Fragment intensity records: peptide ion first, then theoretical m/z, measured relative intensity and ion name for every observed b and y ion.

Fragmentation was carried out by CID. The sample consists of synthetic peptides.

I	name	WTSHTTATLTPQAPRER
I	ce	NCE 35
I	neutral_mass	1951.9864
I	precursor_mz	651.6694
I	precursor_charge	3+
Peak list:
(279.161) 10 = y4^2,
(288.134) 40 = b2,
(314.680) 10 = y5^2,
(357.664) 40 = b6^2,
(427.236) 210 = y7^2,
(477.759) 90 = y8^2,
(500.248) 10 = b9^2,
(512.225) 60 = b4,
(534.301) 110 = y9^2,
(557.315) 70 = y4,
(584.825) 240 = y10^2,
(599.299) 30 = b11^2,
(613.273) 100 = b5,
(620.344) 360 = y11^2,
(628.353) 80 = y5,
(663.328) 10 = b12^2,
(670.868) 960 = y12^2,
(698.846) 20 = b13^2,
(714.321) 30 = b6,
(721.392) 670 = y13^2,
(756.411) 10 = y6,
(785.358) 30 = b7,
(789.921) 440 = y14^2,
(825.423) 60 = b15^2,
(833.437) 1000 = y15^2,
(853.464) 80 = y7,
(883.961) 270 = y16^2,
(886.405) 20 = b8,
(889.945) 110 = b16^2,
(954.512) 20 = y8,
(999.489) 20 = b9,
(1100.537) 40 = b10

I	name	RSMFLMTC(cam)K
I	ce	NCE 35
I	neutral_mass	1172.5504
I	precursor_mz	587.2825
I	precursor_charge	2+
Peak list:
(244.140) 31 = b2,
(261.628) 138 = b4^2,
(307.143) 446 = y2,
(326.661) 31 = y5^2,
(375.181) 77 = b3,
(383.691) 31 = b6^2,
(408.191) 492 = y3,
(434.214) 77 = b7^2,
(509.232) 15 = y8^2,
(514.230) 46 = b8^2,
(522.249) 215 = b4,
(539.232) 354 = y4,
(635.333) 646 = b5,
(652.316) 138 = y5,
(766.374) 1000 = b6,
(799.384) 62 = y6,
(867.422) 800 = b7,
(930.425) 62 = y7,
(1017.457) 231 = y8,
(1027.452) 631 = b8

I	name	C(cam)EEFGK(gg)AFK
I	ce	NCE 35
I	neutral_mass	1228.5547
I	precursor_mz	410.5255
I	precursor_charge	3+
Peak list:
(147.113) 310 = y1,
(147.594) 40 = y2^2,
(183.113) 30 = y3^2,
(290.081) 190 = b2,
(294.181) 700 = y2,
(304.182) 270 = y4^2,
(332.692) 360 = y5^2,
(365.218) 1000 = y3,
(406.227) 10 = y6^2,
(419.123) 370 = b3,
(433.179) 300 = b6^2,
(468.698) 210 = b7^2,
(470.748) 130 = y7^2,
(535.269) 120 = y8^2,
(542.232) 250 = b8^2,
(566.192) 280 = b4,
(607.356) 370 = y4,
(623.213) 170 = b5,
(664.378) 130 = y5,
(865.351) 10 = b6,
(936.388) 40 = b7

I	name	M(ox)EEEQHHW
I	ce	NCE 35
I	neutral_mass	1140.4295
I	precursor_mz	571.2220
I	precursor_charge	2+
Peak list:
(205.097) 200 = y1,
(277.085) 400 = b2,
(342.156) 733 = y2,
(406.128) 533 = b3,
(433.183) 133 = y6^2,
(469.177) 733 = b7^2,
(479.215) 400 = y3,
(497.704) 133 = y7^2,
(535.170) 333 = b4,
(607.274) 333 = y4,
(663.229) 200 = b5,
(736.316) 800 = y5,
(800.288) 400 = b6,
(865.359) 1000 = y6,
(937.347) 533 = b7,
(994.401) 67 = y7

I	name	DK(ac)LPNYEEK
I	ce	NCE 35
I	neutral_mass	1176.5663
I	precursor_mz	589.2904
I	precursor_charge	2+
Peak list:
(276.155) 20 = y2,
(286.140) 320 = b2,
(387.195) 10 = b6^2,
(399.224) 510 = b3,
(405.198) 20 = y3,
(531.777) 20 = y8^2,
(568.261) 10 = y4,
(682.304) 10 = y5,
(773.383) 30 = b6,
(779.357) 1000 = y6,
(892.441) 410 = y7,
(902.425) 20 = b7,
(1031.468) 30 = b8